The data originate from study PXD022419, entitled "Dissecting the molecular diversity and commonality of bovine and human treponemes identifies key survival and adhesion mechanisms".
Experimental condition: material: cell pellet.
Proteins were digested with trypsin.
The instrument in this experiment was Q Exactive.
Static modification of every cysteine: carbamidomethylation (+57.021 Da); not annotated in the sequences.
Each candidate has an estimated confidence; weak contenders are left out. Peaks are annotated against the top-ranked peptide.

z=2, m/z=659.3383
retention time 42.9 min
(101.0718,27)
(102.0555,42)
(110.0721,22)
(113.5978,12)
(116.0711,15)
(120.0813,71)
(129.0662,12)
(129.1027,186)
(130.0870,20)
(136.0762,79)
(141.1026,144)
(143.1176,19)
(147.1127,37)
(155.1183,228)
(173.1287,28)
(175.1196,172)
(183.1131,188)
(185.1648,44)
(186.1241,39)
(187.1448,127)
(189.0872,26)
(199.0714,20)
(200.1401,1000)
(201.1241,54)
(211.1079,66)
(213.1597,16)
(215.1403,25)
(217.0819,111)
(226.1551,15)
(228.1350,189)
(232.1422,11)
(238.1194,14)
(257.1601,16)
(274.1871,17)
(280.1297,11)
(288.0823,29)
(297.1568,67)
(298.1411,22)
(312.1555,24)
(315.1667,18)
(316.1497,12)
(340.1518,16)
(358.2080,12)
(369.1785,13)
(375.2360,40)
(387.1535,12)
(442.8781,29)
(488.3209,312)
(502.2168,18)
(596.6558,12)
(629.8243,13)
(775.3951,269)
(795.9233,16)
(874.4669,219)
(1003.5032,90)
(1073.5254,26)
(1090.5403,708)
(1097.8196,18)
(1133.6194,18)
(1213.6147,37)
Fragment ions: 102.0555 [immonium E] | 173.1287 [IS-CO internal] | 175.1196 [y1] | 183.1131 [IS-H2O internal] | 187.1448 [LT-CO internal] | 189.0872 [SE-CO internal] | 199.0714 [SE-H2O internal] | 200.1401 [a2] | 201.1241 [IS internal] | 211.1079 [b2-NH3] | 215.1403 [LT internal] | 217.0819 [SE internal] | 228.1350 [b2] | 257.1601 [y2-NH3] | 274.1871 [y2] | 288.0823 [DGD internal] | 297.1568 [b3-H2O] | 298.1411 [b3-NH3] | 315.1667 [b3] | 316.1497 [SEV internal] | 358.2080 [y3-NH3] | 375.2360 [y3] | 387.1535 [VDGD internal] | 488.3209 [y4] | 775.3951 [y7] | 874.4669 [y8] | 1003.5032 [y9] | 1090.5403 [y10]
Peptide: NISEVDGDLTVR (prob. 0.99)
Mods: none
Molecular formula: C54H92N16O22
Precursor error: +3.7 ppm
Matched intensity: 75%
Bonds covered: 8 of 11
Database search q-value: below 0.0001
Protein: Methyl-accepting chemotaxis protein (FUT82_12410, A0AAE6IUZ8)
Position in protein: 373-384
Stretches of unproven order: N1-I2, D6-D8